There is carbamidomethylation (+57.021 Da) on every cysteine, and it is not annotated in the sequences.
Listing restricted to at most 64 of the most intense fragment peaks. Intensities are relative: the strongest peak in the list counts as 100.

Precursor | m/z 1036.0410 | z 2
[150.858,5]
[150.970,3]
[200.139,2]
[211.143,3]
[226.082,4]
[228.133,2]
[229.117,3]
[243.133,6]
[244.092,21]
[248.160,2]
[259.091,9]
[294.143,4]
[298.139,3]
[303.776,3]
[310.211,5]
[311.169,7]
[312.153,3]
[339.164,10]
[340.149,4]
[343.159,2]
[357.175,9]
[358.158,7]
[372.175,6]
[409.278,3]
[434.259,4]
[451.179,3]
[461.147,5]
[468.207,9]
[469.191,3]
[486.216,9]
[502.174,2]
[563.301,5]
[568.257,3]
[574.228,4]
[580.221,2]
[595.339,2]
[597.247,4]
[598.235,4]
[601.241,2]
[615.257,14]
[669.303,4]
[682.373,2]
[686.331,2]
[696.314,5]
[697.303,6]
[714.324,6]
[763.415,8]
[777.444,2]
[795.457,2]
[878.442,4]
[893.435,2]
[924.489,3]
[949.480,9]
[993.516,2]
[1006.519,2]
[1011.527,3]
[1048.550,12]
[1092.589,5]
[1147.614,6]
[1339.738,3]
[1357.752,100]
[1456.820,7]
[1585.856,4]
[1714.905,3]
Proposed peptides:
1. ENIEEVPLVVADSIESVTK, confident, 99%
Modified residues: none
Theoretical neutral mass: 2070.0732 Da
Backbone bonds with an ion: 13 of 18
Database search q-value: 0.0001
Observed mass: 2070.067 Da
Peptide ends: one end was not made by the enzyme
Order not fixed by the main ion series: E1-N2, P7-L8, S13-I14, S16-V17, T18-K19
Assignments:
1357.752: y13
244.092: b2
615.257: b5
1048.550: y10
339.164: b3-H2O
949.480: y9
486.216: b4
259.091: internal EE
468.207: b4-H2O
357.175: b3
763.415: y7
1456.820: y14
358.158: internal EEV
372.175: internal IEE
714.324: b6
243.133: internal IE
1147.614: y11
697.303: b6-NH3
563.301: y5
696.314: b6-H2O
310.211: internal VPL
226.082: b2-H2O
597.247: b5-H2O
340.149: b3-NH3
1585.856: y15
878.442: y8
598.235: b5-NH3
434.259: y4
469.191: b4-NH3
1714.905: y16
1339.738: y13-H2O
211.143: internal PL
409.278: internal VPLV
229.117: internal EV
228.133: internal NI
248.160: y2
595.339: internal PLVVAD
200.139: internal NI-CO
686.331: a6

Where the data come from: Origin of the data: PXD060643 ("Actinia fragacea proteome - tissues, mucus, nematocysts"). This one is from Actinia fragacea. Sample conditions: extract: SDT buffer protein extract, trypsin digest. Proteins were cut into peptides with trypsin. Mass spectrometer Q Exactive HF, fragmentation HCD.